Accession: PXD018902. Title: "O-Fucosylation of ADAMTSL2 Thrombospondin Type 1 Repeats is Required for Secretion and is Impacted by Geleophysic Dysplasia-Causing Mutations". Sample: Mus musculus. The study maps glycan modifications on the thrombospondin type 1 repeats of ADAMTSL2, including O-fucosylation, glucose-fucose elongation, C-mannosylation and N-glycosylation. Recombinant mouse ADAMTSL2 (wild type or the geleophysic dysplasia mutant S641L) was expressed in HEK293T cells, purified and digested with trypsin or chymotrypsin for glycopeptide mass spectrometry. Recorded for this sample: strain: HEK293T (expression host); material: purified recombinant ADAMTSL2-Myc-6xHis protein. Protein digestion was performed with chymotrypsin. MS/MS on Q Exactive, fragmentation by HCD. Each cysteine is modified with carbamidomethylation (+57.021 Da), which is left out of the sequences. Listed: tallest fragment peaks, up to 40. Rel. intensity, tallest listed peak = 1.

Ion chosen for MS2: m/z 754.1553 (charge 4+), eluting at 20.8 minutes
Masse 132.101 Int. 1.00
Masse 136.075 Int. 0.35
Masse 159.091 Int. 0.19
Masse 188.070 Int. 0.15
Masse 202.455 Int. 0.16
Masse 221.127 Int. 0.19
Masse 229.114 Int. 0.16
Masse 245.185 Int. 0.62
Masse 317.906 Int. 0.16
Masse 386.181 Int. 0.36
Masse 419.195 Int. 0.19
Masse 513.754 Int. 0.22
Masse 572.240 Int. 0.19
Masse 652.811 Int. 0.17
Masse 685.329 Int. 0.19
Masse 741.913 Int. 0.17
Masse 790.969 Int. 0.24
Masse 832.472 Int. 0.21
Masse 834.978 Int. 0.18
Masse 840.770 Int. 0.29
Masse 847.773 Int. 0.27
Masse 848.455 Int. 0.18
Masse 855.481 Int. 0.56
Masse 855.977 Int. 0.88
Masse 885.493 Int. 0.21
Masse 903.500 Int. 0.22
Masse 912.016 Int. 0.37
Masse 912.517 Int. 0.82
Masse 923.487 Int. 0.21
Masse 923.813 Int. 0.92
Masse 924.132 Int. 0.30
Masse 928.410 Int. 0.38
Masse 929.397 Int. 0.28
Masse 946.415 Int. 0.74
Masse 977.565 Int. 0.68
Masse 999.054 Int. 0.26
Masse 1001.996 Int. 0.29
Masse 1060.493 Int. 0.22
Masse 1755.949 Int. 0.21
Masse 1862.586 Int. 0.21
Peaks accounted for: 132.101 = y1 +L | 245.185 = y2 +L | 977.565 = y17++ | 386.181 = b3 +TFH | 229.114 = b4++ +A | 572.240 = b5 +D | 685.329 = b6 +I | 946.415 = b8 +CT | 923.487 = b24+++ | 928.410 = b8-H2O | 221.127 = a2 | 923.813 = b24+++ iso1
Sequence: TFHADICTLPDTEKQIKKQTALVELL selected as M+1
Certainty: 0.90
PTMs: only the fixed ones; Elemental formula: C134H222N34O42S; Calculated monoisotopic mass: 3011.6002 Da; Share of listed intensity explained: 41%; Protein match: Albumin (ALB, P02769); Protein positions: 531-556; Taxon: Bos taurus; Observed mass: 3012.592 Da (M+1 peak); Order not shown by the fragments: T1-H3, C7-T8, P10-E24